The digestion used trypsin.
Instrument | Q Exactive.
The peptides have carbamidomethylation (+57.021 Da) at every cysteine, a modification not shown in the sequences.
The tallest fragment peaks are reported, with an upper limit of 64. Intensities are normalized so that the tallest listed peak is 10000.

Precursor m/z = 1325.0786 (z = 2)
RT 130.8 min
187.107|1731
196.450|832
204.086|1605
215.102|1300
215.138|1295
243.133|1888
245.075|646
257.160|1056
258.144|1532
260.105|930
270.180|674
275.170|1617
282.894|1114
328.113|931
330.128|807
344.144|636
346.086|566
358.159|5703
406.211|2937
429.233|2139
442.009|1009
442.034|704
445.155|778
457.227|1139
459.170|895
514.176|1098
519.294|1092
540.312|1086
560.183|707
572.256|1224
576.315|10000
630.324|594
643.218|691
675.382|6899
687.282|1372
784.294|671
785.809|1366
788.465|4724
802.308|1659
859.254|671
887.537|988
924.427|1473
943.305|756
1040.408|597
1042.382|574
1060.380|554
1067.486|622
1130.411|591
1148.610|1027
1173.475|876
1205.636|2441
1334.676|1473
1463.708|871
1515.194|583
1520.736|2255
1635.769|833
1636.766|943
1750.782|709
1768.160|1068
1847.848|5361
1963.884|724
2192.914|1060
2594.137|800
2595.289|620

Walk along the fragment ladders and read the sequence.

A precursor at m/z 1325.0786 with charge 2+ means a neutral mass of 2648.143 Da.

The y series is read from the C-terminus and starts from water plus a proton (19.018):
y2 275.170: +256.152 = a gap consistent with K + Q
y3 406.211: +131.041 = M
y4 519.294: +113.083 = L/I
y5 576.315: +57.021 = G
y6 675.382: +99.067 = V
y7 788.465: +113.083 = L/I
y8 887.537: +99.072 = V
y10 1148.610: +261.073 = a gap consistent with C(+57.02) + T, or M(+15.99) + N
y11 1205.636: +57.026 = G
y12 1334.676: +129.040 = E
y13 1463.708: +129.032 = E
y14 1520.736: +57.028 = G
y15 1635.769: +115.033 = D
y16 1750.782: +115.013 = D
y17 1847.848: +97.066 = P
y ion 2192.914: +345.066 = residues left unassigned
Subtract the last y ion from the whole peptide (MH+): 456.24 = residues left unassigned

We read the b series from the N-terminus, starting from a proton (1.007):
b2 243.133: +242.126 = a gap consistent with E + L/I, or K + N
b3 358.159: +115.026 = D
b4 457.227: +99.068 = V
b5 572.256: +115.029 = D
b6 687.282: +115.026 = D
b7 802.308: +115.026 = D

Putting the steps together: [gap 242.126]DVDDDPDDGEEG[gap 261.073]VLVGLM[gap 256.152]. This is not a full sequence. Leu and Ile weigh the same, so both are written L.

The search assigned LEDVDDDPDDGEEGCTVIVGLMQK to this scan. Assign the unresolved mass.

- LE: calculated 242.127, observed 242.126
- C(cam)T: calculated 261.078, observed 261.073
- QK: calculated 256.154, observed 256.152
The whole peptide comes to 2648.147 Da, against 2648.143 measured.

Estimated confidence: near certain
Interpreted peaks: 187.107: internal DV-CO, 215.102: internal DV, 215.138: a2, 243.133: b2, 245.075: internal ED, 257.160: y2-H2O, 258.144: y2-NH3, 260.105: internal MQ, 270.180: internal IVG, 275.170: y2, 328.113: internal DDP, 330.128: internal DVD, 344.144: internal EDV, 346.086: internal DDD, 358.159: b3, 406.211: y3, 429.233: a4, 445.155: internal DVDD, 457.227: b4, 459.170: internal EDVD, 514.176: internal PDDGE, 519.294: y4, 572.256: b5, 576.315: y5, 643.218: internal PDDGEE, 675.382: y6, 687.282: b6, 784.294: b7-H2O, 788.465: y7, 802.308: b7, 887.537: y8, 924.427: y17^2, 1148.610: y10, 1205.636: y11, 1334.676: y12, 1463.708: y13, 1520.736: y14, 1635.769: y15, 1636.766: y15 iso1, 1750.782: y16, 1847.848: y17, 2192.914: y20